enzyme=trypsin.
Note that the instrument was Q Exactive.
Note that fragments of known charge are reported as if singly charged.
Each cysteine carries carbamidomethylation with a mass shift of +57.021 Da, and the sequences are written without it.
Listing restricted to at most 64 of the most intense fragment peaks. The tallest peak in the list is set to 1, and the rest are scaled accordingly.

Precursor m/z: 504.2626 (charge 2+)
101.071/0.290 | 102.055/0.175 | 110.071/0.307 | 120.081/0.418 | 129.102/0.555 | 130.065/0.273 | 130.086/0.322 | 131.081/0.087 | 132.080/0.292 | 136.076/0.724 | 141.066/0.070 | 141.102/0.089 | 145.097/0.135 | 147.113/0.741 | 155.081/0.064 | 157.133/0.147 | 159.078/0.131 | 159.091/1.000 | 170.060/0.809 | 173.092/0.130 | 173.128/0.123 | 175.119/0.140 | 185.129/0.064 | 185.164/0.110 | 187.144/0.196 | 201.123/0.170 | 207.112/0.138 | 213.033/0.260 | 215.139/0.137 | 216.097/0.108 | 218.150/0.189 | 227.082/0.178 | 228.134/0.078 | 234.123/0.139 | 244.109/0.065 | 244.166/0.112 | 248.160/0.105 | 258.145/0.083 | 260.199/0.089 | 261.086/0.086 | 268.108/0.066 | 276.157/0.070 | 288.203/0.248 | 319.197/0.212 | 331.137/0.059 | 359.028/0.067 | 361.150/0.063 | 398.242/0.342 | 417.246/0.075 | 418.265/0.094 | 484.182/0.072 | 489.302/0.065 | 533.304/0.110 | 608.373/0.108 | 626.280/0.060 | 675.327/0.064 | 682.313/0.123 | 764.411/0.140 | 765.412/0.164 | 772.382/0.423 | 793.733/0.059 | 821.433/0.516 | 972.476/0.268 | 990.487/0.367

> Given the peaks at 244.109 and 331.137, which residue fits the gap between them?
The two peaks differ by 87.028; this matches serine (S), residue mass 87.032.

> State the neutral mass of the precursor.
The value is 1006.511 Da, the product of (m/z − 1.00728) and 2.

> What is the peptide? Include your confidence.
WGSSTAVTAK
Confidence in the match: 99%

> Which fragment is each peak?
immonium W 159.091
y1 147.113
y1-18 129.102
y9 821.433
y1-17 130.086
y3 319.197
y2 218.150
y2-17 201.123
y8 764.411
y4 418.265
y5 489.302
b2 244.109
b3 331.137

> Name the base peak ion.
The ion immonium W accounts for m/z 159.091: the immonium ion of tryptophan.

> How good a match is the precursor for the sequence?
m/z calculated: 504.2615. Resulting error: +2.3 ppm.